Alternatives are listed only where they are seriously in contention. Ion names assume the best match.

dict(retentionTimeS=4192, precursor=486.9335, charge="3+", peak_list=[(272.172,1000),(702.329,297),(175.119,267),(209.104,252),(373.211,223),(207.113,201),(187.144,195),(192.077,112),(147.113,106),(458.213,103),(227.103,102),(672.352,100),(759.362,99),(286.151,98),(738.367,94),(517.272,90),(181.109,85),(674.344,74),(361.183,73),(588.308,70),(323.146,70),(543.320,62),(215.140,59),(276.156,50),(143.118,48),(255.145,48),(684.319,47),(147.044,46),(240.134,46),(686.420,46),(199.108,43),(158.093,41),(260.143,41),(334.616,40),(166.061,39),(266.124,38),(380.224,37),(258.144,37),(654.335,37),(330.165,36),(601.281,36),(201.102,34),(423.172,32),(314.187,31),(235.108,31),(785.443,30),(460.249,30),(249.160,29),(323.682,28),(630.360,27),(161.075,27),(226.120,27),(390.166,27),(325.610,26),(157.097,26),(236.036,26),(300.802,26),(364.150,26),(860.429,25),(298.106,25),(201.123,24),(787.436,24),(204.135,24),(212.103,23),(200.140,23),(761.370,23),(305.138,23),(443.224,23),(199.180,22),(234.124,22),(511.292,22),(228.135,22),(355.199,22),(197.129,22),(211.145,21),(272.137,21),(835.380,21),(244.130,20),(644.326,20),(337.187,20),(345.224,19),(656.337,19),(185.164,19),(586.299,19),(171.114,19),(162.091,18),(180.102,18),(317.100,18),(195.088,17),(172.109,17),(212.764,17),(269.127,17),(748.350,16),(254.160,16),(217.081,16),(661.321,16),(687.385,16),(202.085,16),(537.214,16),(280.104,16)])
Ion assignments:
147.11 → y1+
276.16 → y2+
373.21 → y3+
543.32 → y5+
672.35 → y6+
785.44 → y7+
157.10 → b1+
511.29 → b4+
674.34 → b5+
787.44 → b6+
258.14 → y2-H2O+
355.20 → y3-H2O+
654.34 → y6-H2O+
656.34 → b5-H2O+
Top hit: [Formyl]-KKPEYLEGLPEK
Confidence in the match: long shot, 20%
Alternative assignments: K[Formyl]KPEYLEGLPEK - long shot, 15%; another sequence or form - likely, 65%

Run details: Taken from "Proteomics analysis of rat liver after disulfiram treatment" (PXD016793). Sample from Rattus norvegicus. Digestion: trypsin. MS2 spectra: HCD, acquired on Q Exactive.